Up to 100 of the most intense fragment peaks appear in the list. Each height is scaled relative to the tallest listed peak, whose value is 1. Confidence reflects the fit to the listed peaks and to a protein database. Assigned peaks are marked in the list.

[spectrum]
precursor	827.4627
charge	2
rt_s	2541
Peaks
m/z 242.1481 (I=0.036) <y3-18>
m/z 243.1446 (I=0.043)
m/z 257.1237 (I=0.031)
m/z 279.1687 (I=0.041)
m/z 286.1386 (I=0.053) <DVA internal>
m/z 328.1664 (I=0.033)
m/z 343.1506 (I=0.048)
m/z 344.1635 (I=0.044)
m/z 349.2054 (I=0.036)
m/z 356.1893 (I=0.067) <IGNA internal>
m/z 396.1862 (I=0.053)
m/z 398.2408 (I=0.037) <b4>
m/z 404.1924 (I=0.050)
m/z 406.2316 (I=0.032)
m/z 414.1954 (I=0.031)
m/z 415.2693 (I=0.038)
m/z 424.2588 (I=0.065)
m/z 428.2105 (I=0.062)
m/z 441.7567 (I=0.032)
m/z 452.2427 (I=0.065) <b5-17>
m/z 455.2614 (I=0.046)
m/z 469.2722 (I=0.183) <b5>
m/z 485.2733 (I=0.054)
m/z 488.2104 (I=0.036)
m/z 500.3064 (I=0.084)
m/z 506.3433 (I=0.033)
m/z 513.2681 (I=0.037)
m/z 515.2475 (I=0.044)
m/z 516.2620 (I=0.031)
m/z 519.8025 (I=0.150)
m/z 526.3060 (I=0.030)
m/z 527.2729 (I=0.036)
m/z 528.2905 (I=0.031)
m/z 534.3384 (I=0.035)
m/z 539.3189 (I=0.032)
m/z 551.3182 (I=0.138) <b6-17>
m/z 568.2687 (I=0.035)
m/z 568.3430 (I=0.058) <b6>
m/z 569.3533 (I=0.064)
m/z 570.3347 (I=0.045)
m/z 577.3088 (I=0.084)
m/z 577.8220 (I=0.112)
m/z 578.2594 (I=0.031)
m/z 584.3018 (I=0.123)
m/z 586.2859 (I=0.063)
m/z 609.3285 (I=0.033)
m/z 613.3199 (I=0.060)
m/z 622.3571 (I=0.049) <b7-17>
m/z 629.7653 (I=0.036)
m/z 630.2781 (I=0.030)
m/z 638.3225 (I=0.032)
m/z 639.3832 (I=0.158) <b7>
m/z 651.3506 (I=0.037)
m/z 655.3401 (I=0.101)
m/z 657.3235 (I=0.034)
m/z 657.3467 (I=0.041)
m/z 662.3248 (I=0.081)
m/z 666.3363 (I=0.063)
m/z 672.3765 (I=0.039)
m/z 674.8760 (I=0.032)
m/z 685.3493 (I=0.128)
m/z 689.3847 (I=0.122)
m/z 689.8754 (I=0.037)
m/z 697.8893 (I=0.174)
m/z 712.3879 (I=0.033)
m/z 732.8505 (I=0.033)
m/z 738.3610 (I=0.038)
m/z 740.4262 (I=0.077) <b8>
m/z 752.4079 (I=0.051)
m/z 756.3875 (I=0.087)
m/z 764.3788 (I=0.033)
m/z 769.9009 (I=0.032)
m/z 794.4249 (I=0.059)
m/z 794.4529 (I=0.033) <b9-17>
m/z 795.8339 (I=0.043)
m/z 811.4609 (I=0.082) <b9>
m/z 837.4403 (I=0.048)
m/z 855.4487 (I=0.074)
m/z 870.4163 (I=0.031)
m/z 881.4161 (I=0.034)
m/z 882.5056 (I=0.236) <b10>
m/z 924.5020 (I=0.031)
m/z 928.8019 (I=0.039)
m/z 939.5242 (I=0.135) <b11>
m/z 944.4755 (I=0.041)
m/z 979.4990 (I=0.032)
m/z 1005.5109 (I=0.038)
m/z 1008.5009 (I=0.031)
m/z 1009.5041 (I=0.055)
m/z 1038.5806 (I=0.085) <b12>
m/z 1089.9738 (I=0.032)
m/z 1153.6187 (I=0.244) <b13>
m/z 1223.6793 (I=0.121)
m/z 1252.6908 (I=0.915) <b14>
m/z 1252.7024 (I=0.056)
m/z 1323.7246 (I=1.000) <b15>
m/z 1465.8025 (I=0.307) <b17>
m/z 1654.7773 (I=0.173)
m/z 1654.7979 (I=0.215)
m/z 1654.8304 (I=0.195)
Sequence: IIGNAVATAAGVDVAAAVA 99%
Modifications: none | Calculated mass: 1652.9097 Da | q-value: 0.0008 | Protein: S-layer protein (rsaA, P35828) | Protein's organism: Caulobacter vibrioides | Neutral mass: 1652.911 Da | Peptide ends: one end was not made by the enzyme

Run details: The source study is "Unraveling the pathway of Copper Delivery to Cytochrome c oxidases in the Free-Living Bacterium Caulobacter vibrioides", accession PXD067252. The sample was taken from Caulobacter vibrioides NA1000. The sample: strain: NA1000; material: whole cells. The protein sample was treated with trypsin for digestion. The instrument was timsTOF Pro.